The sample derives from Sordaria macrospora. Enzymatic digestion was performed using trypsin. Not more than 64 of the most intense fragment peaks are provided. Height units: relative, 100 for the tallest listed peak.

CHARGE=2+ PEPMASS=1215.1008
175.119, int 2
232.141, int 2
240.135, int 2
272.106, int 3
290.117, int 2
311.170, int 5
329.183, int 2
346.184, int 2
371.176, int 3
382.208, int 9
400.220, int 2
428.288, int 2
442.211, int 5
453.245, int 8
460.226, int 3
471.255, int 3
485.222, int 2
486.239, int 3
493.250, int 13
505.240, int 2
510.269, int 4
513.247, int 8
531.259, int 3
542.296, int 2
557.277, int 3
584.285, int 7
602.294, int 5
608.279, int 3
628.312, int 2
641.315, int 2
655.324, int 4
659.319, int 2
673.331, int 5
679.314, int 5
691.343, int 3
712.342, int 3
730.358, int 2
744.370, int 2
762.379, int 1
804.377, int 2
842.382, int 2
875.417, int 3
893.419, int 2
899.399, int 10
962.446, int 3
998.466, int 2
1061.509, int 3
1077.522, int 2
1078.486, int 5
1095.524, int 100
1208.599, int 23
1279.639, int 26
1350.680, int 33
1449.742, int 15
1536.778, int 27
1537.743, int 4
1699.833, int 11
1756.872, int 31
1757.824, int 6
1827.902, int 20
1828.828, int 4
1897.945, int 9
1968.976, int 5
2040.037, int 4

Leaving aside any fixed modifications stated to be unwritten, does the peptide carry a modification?
None.

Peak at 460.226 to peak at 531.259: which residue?
Gap 71.033: alanine (A), residue mass 71.037.

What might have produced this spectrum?
1) MASVAAAAGYSVAALPVGYADFNGR 0.99

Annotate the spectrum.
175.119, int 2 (y1)
232.141, int 2 (y2)
240.135, int 2 (unknown)
272.106, int 3 (b3-H2O)
290.117, int 2 (b3)
311.170, int 5 (unknown)
329.183, int 2 (internal ASVA)
346.184, int 2 (y3)
371.176, int 3 (b4-H2O)
382.208, int 9 (unknown)
400.220, int 2 (unknown)
428.288, int 2 (unknown)
442.211, int 5 (b5-H2O)
453.245, int 8 (unknown)
460.226, int 3 (b5)
471.255, int 3 (unknown)
485.222, int 2 (unknown)
486.239, int 3 (unknown)
493.250, int 13 (y4)
505.240, int 2 (unknown)
510.269, int 4 (unknown)
513.247, int 8 (b6-H2O)
531.259, int 3 (b6)
542.296, int 2 (unknown)
557.277, int 3 (unknown)
584.285, int 7 (b7-H2O)
602.294, int 5 (b7)
608.279, int 3 (y5)
628.312, int 2 (unknown)
641.315, int 2 (unknown)
655.324, int 4 (b8-H2O)
659.319, int 2 (unknown)
673.331, int 5 (b8)
679.314, int 5 (y6)
691.343, int 3 (unknown)
712.342, int 3 (b9-H2O)
730.358, int 2 (b9)
744.370, int 2 (unknown)
762.379, int 1 (unknown)
804.377, int 2 (unknown)
842.382, int 2 (y7)
875.417, int 3 (b10-H2O)
893.419, int 2 (b10)
899.399, int 10 (y8)
962.446, int 3 (b11-H2O)
998.466, int 2 (y9)
1061.509, int 3 (b12-H2O)
1077.522, int 2 (y10-H2O)
1078.486, int 5 (y10-NH3)
1095.524, int 100 (y10)
1208.599, int 23 (y11)
1279.639, int 26 (y12)
1350.680, int 33 (y13)
1449.742, int 15 (y14)
1536.778, int 27 (y15)
1537.743, int 4 (unknown)
1699.833, int 11 (y16)
1756.872, int 31 (y17)
1757.824, int 6 (unknown)
1827.902, int 20 (y18)
1828.828, int 4 (unknown)
1897.945, int 9 (unknown)
1968.976, int 5 (unknown)
2040.037, int 4 (unknown)

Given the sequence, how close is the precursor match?
With a calculated m/z of 1215.0995, the error comes to +1.0 ppm.

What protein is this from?
Amidase domain-containing protein (SMACR_07005, A0A8S8ZT19), residues 518 to 542.

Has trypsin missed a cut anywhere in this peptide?
None.

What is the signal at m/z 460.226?
The ion observed at m/z 460.226 is b5. It represents the first 5 residues (MASVA), charge 1+.